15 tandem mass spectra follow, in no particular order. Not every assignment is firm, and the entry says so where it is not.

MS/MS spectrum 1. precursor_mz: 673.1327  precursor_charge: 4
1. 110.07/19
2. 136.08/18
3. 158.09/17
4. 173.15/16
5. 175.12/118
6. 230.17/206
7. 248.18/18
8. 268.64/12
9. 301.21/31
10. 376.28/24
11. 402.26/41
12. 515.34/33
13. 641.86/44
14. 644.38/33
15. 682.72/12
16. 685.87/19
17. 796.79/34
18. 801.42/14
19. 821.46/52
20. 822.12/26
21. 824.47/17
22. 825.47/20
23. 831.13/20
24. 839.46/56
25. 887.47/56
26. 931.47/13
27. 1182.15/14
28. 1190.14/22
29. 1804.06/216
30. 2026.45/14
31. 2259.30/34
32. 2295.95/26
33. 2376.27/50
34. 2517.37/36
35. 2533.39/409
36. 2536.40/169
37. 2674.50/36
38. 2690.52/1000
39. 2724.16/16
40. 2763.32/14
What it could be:
1) [TMT6plex]-ATLEQDSAK[TMT6plex]K[TMT6plex]EQQLQER [0.90]
Formula: C106[13C]12H200N29[15N]3O38; Share of listed intensity explained: 19%; Cleavages seen: 7 of 16; Protein match: Early endosome antigen 1 (EEA1, Q15075); Measured neutral mass: 2688.502 Da
Assigned peaks:
158.09: y1-NH3+
175.12: y1+
230.17: intact tag
301.21: b1+
402.26: b2+
515.34: b3+
644.38: b4+
682.72: y13+++
801.42: y6+
887.47: b6+

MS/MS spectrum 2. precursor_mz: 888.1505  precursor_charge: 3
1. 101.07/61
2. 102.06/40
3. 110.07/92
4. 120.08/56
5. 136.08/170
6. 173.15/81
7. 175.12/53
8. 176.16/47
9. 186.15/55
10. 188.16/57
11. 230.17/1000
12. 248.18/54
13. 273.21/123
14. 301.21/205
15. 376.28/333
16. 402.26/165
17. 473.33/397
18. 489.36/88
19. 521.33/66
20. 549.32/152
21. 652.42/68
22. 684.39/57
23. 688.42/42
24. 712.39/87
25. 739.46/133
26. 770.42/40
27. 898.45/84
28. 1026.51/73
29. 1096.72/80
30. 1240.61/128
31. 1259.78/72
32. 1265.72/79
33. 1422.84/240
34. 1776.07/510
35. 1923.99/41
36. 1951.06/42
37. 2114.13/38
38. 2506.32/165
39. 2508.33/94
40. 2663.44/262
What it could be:
1) [TMT6plex]-ATFYGEQVDYYK[TMT6plex]SYIK[TMT6plex] [0.99]
Formula: C118[13C]12H191N22[15N]3O34; Share of listed intensity explained: 64%; Cleavages seen: 13 of 15; Protein match: Ras GTPase-activating-like protein IQGAP1 (IQGAP1, P46940); Measured neutral mass: 2661.430 Da
Assigned peaks:
101.07: Q immonium
102.06: E immonium
120.08: F immonium
136.08: Y immonium
230.17: intact tag
273.21: a1+
301.21: b1+
376.28: y1+
402.26: b2+
489.36: y2+
521.33: a3+
549.32: b3+
652.42: y3+
684.39: a4+
712.39: b4+
739.46: y4+
898.45: b6+
1026.51: b7+
1096.72: y5+
1240.61: b9+
1259.78: y6+
1422.84: y7+
1923.99: b12+
1951.06: y12+
2114.13: y13+

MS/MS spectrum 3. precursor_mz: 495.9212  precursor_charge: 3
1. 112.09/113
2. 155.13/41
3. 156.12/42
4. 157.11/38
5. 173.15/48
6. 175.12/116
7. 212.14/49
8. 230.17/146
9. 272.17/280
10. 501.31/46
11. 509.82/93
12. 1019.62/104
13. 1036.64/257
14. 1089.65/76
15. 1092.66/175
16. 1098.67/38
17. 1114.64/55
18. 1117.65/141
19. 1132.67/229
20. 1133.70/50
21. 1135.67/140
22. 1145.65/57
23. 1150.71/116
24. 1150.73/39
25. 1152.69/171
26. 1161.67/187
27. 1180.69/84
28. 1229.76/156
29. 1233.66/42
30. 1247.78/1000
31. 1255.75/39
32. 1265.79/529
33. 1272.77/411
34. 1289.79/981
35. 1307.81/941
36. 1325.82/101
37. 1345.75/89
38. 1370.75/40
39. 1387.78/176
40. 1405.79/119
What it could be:
1) [TMT6plex]-HRS[Phospho]K[TMT6plex]S[Phospho]PR [0.90]
Formula: C51[13C]8H104N18[15N]2O20P2; Share of listed intensity explained: 9%; Cleavages seen: 2 of 6; Protein match: Pre-mRNA-splicing factor 38A (PRPF38A, Q8NAV1); Measured neutral mass: 1484.742 Da
Assigned peaks:
112.09: R-NH3 immonium
157.11: y1-H2O+
175.12: y1+
230.17: intact tag
272.17: y2+

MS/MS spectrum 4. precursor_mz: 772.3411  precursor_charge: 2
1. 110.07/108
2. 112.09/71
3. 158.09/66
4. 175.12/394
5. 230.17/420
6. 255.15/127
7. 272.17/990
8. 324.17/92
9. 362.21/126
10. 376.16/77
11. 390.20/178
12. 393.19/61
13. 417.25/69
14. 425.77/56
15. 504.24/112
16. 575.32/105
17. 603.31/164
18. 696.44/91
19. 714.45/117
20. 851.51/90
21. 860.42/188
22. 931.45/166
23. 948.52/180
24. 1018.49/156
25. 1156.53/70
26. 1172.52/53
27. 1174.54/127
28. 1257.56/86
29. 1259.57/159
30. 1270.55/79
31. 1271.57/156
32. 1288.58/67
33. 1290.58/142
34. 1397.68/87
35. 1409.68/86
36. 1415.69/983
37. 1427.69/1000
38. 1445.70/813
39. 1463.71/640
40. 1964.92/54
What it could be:
1) [TMT6plex]-C[Carbamidomethyl]GGVEQASSS[Phospho]PR [0.95]
Formula: C55[13C]4H100N18[15N]O25PS; Share of listed intensity explained: 38%; Cleavages seen: 8 of 11; Protein match: Zinc finger MYM-type protein 4 (ZMYM4, Q5VZL5); Measured neutral mass: 1542.668 Da
Assigned peaks:
112.09: R-NH3 immonium
158.09: y1-NH3+
175.12: y1+
230.17: intact tag
255.15: y2-NH3+
272.17: y2+
362.21: a1+
390.20: b1+
504.24: b3+
575.32: a4+
603.31: b4+
860.42: b6+
931.45: b7+
1018.49: b8+
1174.54: b10-H3PO4+

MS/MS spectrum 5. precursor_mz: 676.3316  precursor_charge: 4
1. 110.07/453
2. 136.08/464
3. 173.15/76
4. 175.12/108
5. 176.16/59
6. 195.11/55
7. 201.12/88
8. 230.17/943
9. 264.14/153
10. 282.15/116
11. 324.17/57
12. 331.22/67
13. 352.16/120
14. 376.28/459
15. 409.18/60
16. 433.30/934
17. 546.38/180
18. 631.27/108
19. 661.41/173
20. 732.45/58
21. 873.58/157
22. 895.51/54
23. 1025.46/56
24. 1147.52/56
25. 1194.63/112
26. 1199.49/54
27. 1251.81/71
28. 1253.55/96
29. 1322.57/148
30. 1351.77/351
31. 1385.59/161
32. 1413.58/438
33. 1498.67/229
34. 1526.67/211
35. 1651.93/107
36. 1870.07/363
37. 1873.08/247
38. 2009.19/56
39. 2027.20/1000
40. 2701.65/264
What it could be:
1) [Acetyl]-ATHGQTC[Carbamidomethyl]ARPMC[Carbamidomethyl]IPPSYADLGK[TMT6plex] [0.99]
Formula: C112[13C]4H185N32[15N]O35S3; Share of listed intensity explained: 62%; Cleavages seen: 12 of 21; Protein match: Non-selective voltage-gated ion channel VDAC2 (VDAC2, P45880); Measured neutral mass: 2701.297 Da
Assigned peaks:
110.07: H immonium
136.08: Y immonium
195.11: int. PP
230.17: intact tag
264.14: int. PPS-H2O
282.15: int. PPS
324.17: a3+
352.16: b3+
376.28: y1+
409.18: b4+
433.30: y2+
546.38: y3+
631.27: int. PPSYAD
661.41: y4+
732.45: y5+
895.51: y6+
1025.46: b9+
1253.55: b11+
1385.59: a12+
1413.58: b12+
1498.67: a13+
1526.67: b13+

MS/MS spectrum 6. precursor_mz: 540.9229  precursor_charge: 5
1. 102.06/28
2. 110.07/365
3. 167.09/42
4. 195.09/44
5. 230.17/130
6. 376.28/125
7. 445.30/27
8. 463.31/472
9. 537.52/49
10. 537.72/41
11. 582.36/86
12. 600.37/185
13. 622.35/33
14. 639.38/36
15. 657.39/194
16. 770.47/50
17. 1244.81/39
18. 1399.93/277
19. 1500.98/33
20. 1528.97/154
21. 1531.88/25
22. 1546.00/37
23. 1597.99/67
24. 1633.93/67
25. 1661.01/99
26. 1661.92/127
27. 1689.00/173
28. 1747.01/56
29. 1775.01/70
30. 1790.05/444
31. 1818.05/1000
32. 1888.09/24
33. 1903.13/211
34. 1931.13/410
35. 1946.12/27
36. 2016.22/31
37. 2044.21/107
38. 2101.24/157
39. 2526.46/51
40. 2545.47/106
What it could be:
1) [TMT6plex]-GILK[TMT6plex]K[TMT6plex]GDEC[Carbamidomethyl]ELLGHSK[TMT6plex] [0.99]
Formula: C108[13C]16H210N26[15N]4O33S; Share of listed intensity explained: 87%; Cleavages seen: 9 of 15; Protein match: Elongation factor Tu, mitochondrial (TUFM, P49411); Measured neutral mass: 2699.578 Da
Assigned peaks:
102.06: E immonium
110.07: H immonium
167.09: int. GH-CO
195.09: int. GH
230.17: intact tag
376.28: y1+
445.30: y2-H2O+
463.31: y2+
537.52: parent-NH3^5
537.72: parent-NH3^5 M+1
582.36: y3-H2O+
600.37: y3+
639.38: y4-H2O+
657.39: y4+
770.47: y5+
1399.93: b7+
1500.98: a8+
1528.97: b8+
1661.01: a9+
1689.00: b9+
1790.05: a10+
1818.05: b10+
1903.13: a11+
1931.13: b11+
2016.22: a12+
2044.21: b12+
2101.24: b13+

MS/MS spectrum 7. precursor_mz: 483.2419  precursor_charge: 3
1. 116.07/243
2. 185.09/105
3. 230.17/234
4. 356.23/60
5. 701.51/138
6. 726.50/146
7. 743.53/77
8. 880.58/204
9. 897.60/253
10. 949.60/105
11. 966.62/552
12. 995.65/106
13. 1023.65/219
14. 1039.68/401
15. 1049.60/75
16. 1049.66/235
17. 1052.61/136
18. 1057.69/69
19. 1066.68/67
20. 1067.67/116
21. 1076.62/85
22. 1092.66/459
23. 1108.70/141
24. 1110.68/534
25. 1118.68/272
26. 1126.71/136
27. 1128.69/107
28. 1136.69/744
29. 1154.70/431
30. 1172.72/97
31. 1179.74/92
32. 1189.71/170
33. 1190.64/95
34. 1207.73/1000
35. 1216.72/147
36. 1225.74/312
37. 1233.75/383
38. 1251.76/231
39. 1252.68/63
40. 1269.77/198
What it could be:
1) [TMT6plex]-K[TMT6plex]RPGS[Phospho]TS[Phospho]P [0.60]
2) [TMT6plex]-K[TMT6plex]RPGST[Phospho]S[Phospho]P [0.35]
Localization is not certain.
Protein match: WD repeat-containing protein 74 (WDR74, Q6RFH5); Measured neutral mass: 1446.704 Da
Assigned peaks under the best match:
116.07: y1+
185.09: y2-H3PO4+
230.17: intact tag
726.50: b2-NH3+
743.53: b2+
880.58: b4-NH3+
897.60: b4+
966.62: b5-H3PO4+
1067.67: b6-H3PO4+

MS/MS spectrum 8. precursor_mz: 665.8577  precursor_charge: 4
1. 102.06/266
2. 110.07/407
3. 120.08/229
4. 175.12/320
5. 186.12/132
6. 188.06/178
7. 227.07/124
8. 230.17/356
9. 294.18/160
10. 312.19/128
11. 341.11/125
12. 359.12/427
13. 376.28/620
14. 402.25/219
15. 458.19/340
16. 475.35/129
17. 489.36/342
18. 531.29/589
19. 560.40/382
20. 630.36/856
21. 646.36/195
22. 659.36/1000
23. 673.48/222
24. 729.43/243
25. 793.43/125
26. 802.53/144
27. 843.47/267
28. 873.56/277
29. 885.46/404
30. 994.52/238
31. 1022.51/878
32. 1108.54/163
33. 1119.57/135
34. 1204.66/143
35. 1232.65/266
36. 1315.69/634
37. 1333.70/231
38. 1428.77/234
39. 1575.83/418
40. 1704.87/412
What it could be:
1) [TMT6plex]-SINDPEHPLTLEELNVVEQVR [0.99]
Formula: C113[13C]4H191N30[15N]O39; Share of listed intensity explained: 68%; Cleavages seen: 14 of 20; Protein match: Cytosolic iron-sulfur assembly component 2B (CIAO2B, Q9Y3D0); Measured neutral mass: 2659.402 Da
Assigned peaks:
102.06: E immonium
110.07: H immonium
175.12: y1+
230.17: intact tag
294.18: int. PLT-H2O
312.19: int. PLT
402.25: y3+
531.29: y4+
630.36: y5+
659.36: b4+
729.43: y6+
843.47: y7+
885.46: b6+
994.52: a7+
1022.51: b7+
1119.57: b8+
1204.66: a9+
1232.65: b9+
1315.69: b10-H2O+
1333.70: b10+
1428.77: y12+
1575.83: b12+
1704.87: b13+

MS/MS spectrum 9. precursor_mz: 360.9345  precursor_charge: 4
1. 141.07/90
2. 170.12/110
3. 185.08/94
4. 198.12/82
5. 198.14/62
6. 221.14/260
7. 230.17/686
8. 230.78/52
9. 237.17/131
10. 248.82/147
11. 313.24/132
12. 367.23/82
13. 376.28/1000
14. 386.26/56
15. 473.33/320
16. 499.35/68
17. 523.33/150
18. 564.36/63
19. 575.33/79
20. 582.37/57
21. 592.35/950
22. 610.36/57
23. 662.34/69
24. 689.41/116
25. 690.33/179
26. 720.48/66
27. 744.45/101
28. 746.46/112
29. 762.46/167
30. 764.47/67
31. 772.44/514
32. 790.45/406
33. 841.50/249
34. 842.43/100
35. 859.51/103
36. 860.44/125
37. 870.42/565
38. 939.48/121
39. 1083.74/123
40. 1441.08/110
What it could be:
1) [TMT6plex]-HRS[Phospho]PT[Phospho]PK[TMT6plex] [0.99]
Formula: C51[13C]8H101N15[15N]2O20P2; Share of listed intensity explained: 54%; Cleavages seen: 5 of 6; Protein match: Serine/arginine repetitive matrix protein 2 (SRRM2, Q9UQ35); Measured neutral mass: 1439.709 Da
Assigned peaks:
230.17: intact tag
230.78: b3+++
237.17: y2++
367.23: b1+
376.28: y1+
473.33: y2+
523.33: b2+
592.35: b3-H3PO4+
662.34: a3+
689.41: b4-H3PO4+
690.33: b3+
870.42: b5-H3PO4+

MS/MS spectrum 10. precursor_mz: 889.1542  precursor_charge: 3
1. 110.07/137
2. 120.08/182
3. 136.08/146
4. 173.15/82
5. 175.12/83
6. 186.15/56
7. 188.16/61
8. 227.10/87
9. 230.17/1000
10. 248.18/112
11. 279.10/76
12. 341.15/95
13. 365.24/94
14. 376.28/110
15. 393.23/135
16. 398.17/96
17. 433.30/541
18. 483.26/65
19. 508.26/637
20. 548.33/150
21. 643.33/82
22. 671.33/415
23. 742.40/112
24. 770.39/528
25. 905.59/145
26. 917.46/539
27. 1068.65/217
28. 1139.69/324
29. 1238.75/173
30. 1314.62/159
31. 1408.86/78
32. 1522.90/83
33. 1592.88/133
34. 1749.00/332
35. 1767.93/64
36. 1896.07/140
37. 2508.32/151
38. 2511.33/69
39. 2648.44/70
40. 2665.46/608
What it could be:
1) [TMT6plex]-YDYVFPENGLVAYK[TMT6plex]DGK[TMT6plex] [0.99]
Formula: C117[13C]12H192N23[15N]3O34; Share of listed intensity explained: 87%; Cleavages seen: 15 of 16; Protein match: Phosphomannomutase 2 (PMM2, O15305); Measured neutral mass: 2664.441 Da
Assigned peaks:
120.08: F immonium
136.08: Y immonium
227.10: int. PE
230.17: intact tag
279.10: int. DY
341.15: int. PEN
365.24: a1+
376.28: y1+
393.23: b1+
398.17: int. PENG
433.30: y2+
508.26: b2+
548.33: y3+
643.33: a3+
671.33: b3+
742.40: a4+
770.39: b4+
905.59: y4+
917.46: b5+
1068.65: y5+
1139.69: y6+
1238.75: y7+
1314.62: b9+
1408.86: y9+
1522.90: y10+
1749.00: y12+
1896.07: y13+
2665.46: parent+

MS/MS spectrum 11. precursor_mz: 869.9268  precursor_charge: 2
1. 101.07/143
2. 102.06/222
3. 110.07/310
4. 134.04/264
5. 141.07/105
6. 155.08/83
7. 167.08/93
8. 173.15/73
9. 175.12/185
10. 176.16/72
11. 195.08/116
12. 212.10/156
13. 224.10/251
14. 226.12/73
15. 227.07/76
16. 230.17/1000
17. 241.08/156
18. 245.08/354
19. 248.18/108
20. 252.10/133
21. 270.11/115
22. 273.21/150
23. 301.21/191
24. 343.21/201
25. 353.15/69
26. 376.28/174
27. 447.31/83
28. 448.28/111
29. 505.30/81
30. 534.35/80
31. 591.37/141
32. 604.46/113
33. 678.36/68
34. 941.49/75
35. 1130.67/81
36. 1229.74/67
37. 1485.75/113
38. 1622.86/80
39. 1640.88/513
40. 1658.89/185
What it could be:
1) [TMT6plex]-AFGPGLQGGSAGS[Phospho]PAR [0.70]
2) [TMT6plex]-AFGPGLQGGS[Phospho]AGSPAR [0.15]
Localization is not certain.
Protein match: Filamin-A (FLNA, P21333); Measured neutral mass: 1737.839 Da
Assigned peaks under the best match:
101.07: Q immonium
175.12: y1+
230.17: intact tag
273.21: a1+
301.21: b1+
343.21: y3+
448.28: b2+
505.30: b3+

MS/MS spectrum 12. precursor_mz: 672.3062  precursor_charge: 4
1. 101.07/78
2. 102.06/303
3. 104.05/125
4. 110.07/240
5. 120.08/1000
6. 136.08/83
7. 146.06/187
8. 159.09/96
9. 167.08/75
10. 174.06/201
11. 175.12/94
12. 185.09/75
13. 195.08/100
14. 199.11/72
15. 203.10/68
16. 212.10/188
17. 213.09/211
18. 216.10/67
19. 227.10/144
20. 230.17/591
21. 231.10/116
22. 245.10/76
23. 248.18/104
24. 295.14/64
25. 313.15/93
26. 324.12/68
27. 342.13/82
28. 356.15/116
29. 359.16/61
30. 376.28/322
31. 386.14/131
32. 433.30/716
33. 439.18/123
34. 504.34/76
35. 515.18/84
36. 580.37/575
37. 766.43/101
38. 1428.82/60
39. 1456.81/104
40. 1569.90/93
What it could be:
1) [Acetyl]-METEQPEETFPNTETNGEFGK[TMT6plex] [0.90]
Formula: C112[13C]4H173N26[15N]O44S; Share of listed intensity explained: 78%; Cleavages seen: 5 of 20; Protein match: Heterogeneous nuclear ribonucleoprotein K (HNRNPK, P61978); Measured neutral mass: 2685.196 Da
Assigned peaks:
101.07: Q immonium
102.06: E immonium
104.05: M immonium
120.08: F immonium
146.06: a1+
174.06: b1+
199.11: int. PE-CO
203.10: int. ET-CO
212.10: int. PN
213.09: int. ET-H2O
216.10: int. NT
227.10: int. PE
230.17: intact tag
231.10: int. ET
295.14: int. PNT-H2O
313.15: int. PNT
356.15: int. PEE
359.16: int. TEQ
376.28: y1+
386.14: b3-H2O+
433.30: y2+
515.18: b4-H2O+
580.37: y3+
766.43: y5+

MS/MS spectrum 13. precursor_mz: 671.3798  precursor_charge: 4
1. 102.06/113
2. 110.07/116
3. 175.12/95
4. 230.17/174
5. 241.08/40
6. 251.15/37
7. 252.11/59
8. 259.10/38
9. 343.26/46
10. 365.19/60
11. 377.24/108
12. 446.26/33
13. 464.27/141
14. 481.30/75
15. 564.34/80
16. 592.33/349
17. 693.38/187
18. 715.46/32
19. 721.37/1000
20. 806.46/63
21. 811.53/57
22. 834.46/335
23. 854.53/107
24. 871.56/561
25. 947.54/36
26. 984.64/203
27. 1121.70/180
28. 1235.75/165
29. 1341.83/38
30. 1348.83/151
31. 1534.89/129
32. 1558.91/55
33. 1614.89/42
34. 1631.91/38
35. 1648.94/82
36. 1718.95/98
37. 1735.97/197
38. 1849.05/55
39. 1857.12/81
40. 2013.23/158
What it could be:
1) [TMT6plex]-FSQELLSNGELNHLPLK[TMT6plex]ER [0.99]
Formula: C114[13C]8H198N30[15N]2O35; Share of listed intensity explained: 89%; Cleavages seen: 14 of 18; Protein match: Nucleolar transcription factor 1 (UBTF, P17480); Measured neutral mass: 2681.490 Da
Assigned peaks:
102.06: E immonium
110.07: H immonium
175.12: y1+
230.17: intact tag
251.15: int. HL
252.11: int. NH
259.10: int. SNG
365.19: int. LNH
377.24: b1+
446.26: b2-H2O+
464.27: b2+
564.34: a3+
592.33: b3+
693.38: a4+
721.37: b4+
806.46: a5+
834.46: b5+
854.53: y5-NH3+
871.56: y5+
947.54: b6+
984.64: y6+
1121.70: y7+
1235.75: y8+
1348.83: y9+
1534.89: y11+
1631.91: y12-NH3+
1648.94: y12+
1718.95: y13-NH3+
1735.97: y13+
1849.05: y14+

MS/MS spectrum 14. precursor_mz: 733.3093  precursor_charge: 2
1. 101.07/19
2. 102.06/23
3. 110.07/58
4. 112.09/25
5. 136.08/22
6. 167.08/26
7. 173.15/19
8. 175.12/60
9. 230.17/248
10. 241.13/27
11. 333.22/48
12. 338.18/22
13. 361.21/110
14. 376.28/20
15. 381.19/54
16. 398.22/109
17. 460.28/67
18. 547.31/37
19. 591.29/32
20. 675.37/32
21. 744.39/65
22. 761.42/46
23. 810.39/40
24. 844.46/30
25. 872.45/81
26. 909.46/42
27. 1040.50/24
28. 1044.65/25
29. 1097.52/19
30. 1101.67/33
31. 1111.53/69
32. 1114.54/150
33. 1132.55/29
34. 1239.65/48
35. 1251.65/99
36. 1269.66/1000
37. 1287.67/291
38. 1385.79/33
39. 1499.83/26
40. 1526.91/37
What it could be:
1) [TMT6plex]-MVSQS[Phospho]QPGS[Phospho]R [0.99]
Formula: C50[13C]4H95N16[15N]O24P2S; Share of listed intensity explained: 28%; Cleavages seen: 5 of 9; Protein match: CLIP-associating protein 2 (CLASP2, O75122); Measured neutral mass: 1464.604 Da
Assigned peaks:
101.07: Q immonium
112.09: R-NH3 immonium
175.12: y1+
230.17: intact tag
333.22: a1+
361.21: b1+
398.22: y4-H3PO4+
460.28: b2+
547.31: b3+
675.37: b4+
744.39: b5-H3PO4+
872.45: b6-H3PO4+

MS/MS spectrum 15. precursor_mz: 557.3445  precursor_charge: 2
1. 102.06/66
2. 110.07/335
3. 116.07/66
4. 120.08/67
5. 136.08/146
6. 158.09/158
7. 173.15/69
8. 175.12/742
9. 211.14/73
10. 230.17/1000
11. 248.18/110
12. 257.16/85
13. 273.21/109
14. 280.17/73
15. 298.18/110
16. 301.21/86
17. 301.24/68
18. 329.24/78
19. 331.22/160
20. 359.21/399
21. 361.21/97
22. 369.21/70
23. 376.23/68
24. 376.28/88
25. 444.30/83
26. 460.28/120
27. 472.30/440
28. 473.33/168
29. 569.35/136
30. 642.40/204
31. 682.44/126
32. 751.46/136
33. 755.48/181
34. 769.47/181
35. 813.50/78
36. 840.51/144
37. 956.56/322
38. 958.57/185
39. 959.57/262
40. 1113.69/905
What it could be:
1) [TMT6plex]-ELPLSAVR [0.99]
Formula: C47[13C]4H89N12[15N]O14; Share of listed intensity explained: 68%; Cleavages seen: 7 of 7; Protein match: Inactive tyrosine-protein kinase transmembrane receptor ROR1 (ROR1, Q01973); Measured neutral mass: 1112.674 Da
Assigned peaks:
102.06: E immonium
158.09: y1-NH3+
175.12: y1+
230.17: intact tag
257.16: y2-NH3+
280.17: int. PLS-H2O
298.18: int. PLS
331.22: a1+
359.21: b1+
369.21: int. PLSA
444.30: a2+
472.30: b2+
569.35: b3+
642.40: y6+
682.44: b4+
751.46: b5-H2O+
755.48: y7+
769.47: b5+
840.51: b6+
1113.69: parent+

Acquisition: The sample was taken from Homo sapiens. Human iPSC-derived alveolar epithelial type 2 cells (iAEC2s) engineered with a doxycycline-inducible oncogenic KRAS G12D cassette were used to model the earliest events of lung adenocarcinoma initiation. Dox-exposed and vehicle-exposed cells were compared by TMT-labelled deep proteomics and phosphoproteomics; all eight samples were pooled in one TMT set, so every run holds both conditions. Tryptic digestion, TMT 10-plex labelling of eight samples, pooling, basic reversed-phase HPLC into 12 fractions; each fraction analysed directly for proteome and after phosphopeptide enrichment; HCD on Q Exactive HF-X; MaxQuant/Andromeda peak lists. Cleaved with trypsin. MS instrument: Q Exactive HF-X. Note that fragments of known charge are reported as if singly charged.